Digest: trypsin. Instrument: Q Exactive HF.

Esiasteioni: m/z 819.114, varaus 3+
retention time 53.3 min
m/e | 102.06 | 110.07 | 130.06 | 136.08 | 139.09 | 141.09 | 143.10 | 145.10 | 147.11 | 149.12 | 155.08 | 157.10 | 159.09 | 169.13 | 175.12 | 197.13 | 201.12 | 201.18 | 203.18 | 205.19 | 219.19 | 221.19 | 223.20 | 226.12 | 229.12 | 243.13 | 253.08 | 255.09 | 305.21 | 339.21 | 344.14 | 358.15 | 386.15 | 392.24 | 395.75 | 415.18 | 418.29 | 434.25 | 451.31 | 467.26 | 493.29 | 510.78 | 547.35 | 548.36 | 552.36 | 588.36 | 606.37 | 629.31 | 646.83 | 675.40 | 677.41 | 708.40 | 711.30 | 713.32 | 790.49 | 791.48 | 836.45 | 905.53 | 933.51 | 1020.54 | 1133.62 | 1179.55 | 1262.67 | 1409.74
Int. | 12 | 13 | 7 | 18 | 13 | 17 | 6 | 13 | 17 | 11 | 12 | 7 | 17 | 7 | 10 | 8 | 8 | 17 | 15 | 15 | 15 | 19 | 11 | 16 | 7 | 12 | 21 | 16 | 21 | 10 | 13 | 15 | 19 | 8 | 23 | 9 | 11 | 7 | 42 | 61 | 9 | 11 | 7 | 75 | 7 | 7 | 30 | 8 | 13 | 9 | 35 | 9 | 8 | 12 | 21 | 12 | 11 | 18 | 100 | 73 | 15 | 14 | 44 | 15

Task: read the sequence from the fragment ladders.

The 3+ precursor at m/z 819.114 corresponds to a neutral mass of 2454.320 Da.

From the C-terminus, the y series, with water plus one proton (19.018) as its origin:
y1 451.31: +432.29 = K(+304.21)
y2 548.36: +97.05 = P
y3 708.40: +160.04 = C(+57.02)
y 836.45: +128.05 = a gap that fits Q, or A + G (order open)
y 933.51: +97.06 = P
The whole peptide (MH+) lies 1521.82 above the last y ion, matching a gap of unknown composition

b ladder (N-terminus first), start = proton (1.007):
b1 392.24: +391.23 = S with the terminal +304.21
b2 493.29: +101.05 = T
b3 606.37: +113.08 = L/I
b4 677.41: +71.04 = A
b5 790.49: +113.08 = L/I
b6 905.53: +115.04 = D
b7 1020.54: +115.01 = D
b8 1133.62: +113.08 = L/I
b9 1262.67: +129.05 = E
b10 1409.74: +147.07 = F

Between the cleavages of b 1409.74 and y 933.51, by the precursor mass: 113.08 = L/I

Putting the steps together: (+304.21)-STLALDDLEFLP[128.05]C(+57.02)PK(+304.21). This is not a full sequence. L stands for leucine or isoleucine, which have the same mass.

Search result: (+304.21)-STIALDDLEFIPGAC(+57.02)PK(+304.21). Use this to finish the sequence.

128.05 Da is GA, whose residues add up to 128.059.
The whole peptide comes to 2454.329 Da, against 2454.320 measured.

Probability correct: 99%
Fragment annotation: 451.31 -> y1+ +K(+304.21), 548.36 -> y2+ +P, 708.40 -> y3+ +C(+57.02), 836.45 -> y5+ +GA, 933.51 -> y6+ +P, 467.26 -> y6++, 392.24 -> b1+ +(+304.21)-S, 493.29 -> b2+ +T, 606.37 -> b3+ +I, 677.41 -> b4+ +A, 790.49 -> b5+ +L, 905.53 -> b6+ +D, 1020.54 -> b7+ +D, 1133.62 -> b8+ +L, 1262.67 -> b9+ +E, 1409.74 -> b10+ +F, 588.36 -> b3-H2O+, 155.08 -> internal-PG, 201.12 -> internal-LD-CO, 226.12 -> internal-PGA, 229.12 -> internal-LD, 243.13 -> internal-LE, 344.14 -> internal-LDD, 386.15 -> internal-PGAC(+57.02), 415.18 -> internal-ALDD, 102.06 -> imm. E